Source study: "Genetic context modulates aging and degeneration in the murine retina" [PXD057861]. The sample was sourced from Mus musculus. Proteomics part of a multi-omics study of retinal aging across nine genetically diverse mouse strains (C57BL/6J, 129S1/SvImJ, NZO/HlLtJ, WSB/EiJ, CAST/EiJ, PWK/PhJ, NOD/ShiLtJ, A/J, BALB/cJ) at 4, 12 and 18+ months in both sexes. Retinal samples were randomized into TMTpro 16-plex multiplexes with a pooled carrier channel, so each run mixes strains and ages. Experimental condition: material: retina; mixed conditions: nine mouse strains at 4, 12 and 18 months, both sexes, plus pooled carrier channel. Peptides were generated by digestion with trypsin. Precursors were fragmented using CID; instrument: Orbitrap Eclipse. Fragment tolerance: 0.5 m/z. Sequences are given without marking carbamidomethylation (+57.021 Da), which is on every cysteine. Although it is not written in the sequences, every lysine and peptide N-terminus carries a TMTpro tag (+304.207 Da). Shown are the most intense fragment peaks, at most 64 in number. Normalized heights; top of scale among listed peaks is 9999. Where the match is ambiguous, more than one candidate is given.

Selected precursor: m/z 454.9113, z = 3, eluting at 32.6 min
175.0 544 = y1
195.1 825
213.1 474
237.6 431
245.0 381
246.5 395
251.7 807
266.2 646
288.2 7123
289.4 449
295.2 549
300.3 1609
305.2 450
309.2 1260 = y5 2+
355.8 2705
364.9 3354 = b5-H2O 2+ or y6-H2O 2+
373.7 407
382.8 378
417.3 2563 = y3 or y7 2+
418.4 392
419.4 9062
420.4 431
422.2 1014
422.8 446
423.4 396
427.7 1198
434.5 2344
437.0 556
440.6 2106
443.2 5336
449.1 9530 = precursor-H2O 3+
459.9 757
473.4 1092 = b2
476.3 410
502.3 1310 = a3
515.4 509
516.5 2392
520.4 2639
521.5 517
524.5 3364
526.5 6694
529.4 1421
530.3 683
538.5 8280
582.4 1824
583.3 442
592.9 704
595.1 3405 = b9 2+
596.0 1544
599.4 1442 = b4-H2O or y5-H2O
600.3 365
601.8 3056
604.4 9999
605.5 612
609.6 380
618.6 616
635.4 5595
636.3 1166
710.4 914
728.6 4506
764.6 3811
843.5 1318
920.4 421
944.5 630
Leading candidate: APGSEEAIER [likely, 75%]